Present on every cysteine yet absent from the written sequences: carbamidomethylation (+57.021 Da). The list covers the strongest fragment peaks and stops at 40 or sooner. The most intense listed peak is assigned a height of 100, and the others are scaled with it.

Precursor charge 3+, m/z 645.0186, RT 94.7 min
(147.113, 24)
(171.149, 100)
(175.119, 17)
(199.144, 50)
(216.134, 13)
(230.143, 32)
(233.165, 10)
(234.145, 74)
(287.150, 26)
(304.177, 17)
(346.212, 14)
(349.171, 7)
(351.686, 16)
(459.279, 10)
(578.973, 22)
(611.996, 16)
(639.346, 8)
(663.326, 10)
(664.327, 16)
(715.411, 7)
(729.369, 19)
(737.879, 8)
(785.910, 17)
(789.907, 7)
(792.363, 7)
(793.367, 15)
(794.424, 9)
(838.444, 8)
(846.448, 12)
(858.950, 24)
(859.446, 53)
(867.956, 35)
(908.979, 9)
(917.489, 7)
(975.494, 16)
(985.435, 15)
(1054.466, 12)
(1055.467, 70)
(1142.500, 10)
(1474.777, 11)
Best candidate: VVFLNYRLPEQDRQR
Reliability: 90%
Chemical formula: C86H137N27O24 | Intensity explained: 55% | Backbone bonds with an ion: 6 of 14 | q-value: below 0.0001 | Protein: Ribosomal protein L11, putative (LtaPh_2722900, A0A640KJI4) | Organism: Leishmania tarentolae
Ion assignments:
m/z 175.119: y1
m/z 459.279: y3
m/z 230.143: y3^2
m/z 351.686: y5^2
m/z 794.424: y12^2
m/z 867.956: y13^2
m/z 578.973: y13^3
m/z 917.489: y14^2
m/z 611.996: y14^3
m/z 199.144: b2
m/z 346.212: b3
m/z 1474.777: b12
m/z 785.910: y12-NH3^2
m/z 858.950: y13-H2O^2
m/z 859.446: y13-NH3^2
m/z 908.979: y14-NH3^2
m/z 729.369: b12-NH3^2
m/z 171.149: a2
m/z 639.346: precursor-NH3^3
Likely interfering peptide: FRPFDEFDSK [z=2] - y1 147.113, y2 234.145, b2 304.177, y3 349.171, b5 663.326, b6 792.363, b8 1054.466

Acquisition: The study covers Leishmania tarentolae and Trypanosoma cruzi cruzi. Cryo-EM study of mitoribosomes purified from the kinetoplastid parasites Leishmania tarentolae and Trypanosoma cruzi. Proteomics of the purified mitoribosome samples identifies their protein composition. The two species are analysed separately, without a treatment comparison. Peptides were generated by digestion with trypsin. The instrument used was Q Exactive.